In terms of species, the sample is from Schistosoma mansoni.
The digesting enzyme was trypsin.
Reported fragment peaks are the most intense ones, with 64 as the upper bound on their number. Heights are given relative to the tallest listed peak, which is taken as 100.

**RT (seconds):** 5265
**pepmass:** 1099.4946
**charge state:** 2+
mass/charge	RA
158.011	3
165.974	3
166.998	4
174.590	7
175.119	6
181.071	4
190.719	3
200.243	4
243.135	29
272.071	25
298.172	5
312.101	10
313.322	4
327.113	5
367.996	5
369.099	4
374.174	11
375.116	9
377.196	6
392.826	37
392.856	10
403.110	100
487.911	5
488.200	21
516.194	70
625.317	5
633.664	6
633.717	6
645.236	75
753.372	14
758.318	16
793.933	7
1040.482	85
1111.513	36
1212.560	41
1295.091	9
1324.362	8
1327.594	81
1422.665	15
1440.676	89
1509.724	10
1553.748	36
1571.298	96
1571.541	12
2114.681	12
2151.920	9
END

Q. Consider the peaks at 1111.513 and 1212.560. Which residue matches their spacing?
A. The gap amounts to 101.047; the matching residue is threonine (T) at residue mass 101.048.

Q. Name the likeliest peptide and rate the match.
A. {"[-17.0265]-QC[+57.0215]MLEILDTAGTEQFTAMR": "90%"}

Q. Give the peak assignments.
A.
y(1) 175.12
internal LE 243.14
b(2) 272.07
internal MLE 374.17
a(3) 375.12
y(3) 377.20
b(3) 403.11
a(4) 488.20
b(4) 516.19
y(5) 625.32
b(5) 645.24
y(6) 753.37
b(6) 758.32
y(9) 1040.48
y(10) 1111.51
y(11) 1212.56
y(12) 1327.59
y(13)-H2O 1422.67
y(13) 1440.68
y(14) 1553.75

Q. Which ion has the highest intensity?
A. m/z 403.110 is identified as b(3), representing the first 3 residues (QCM), charge 1+.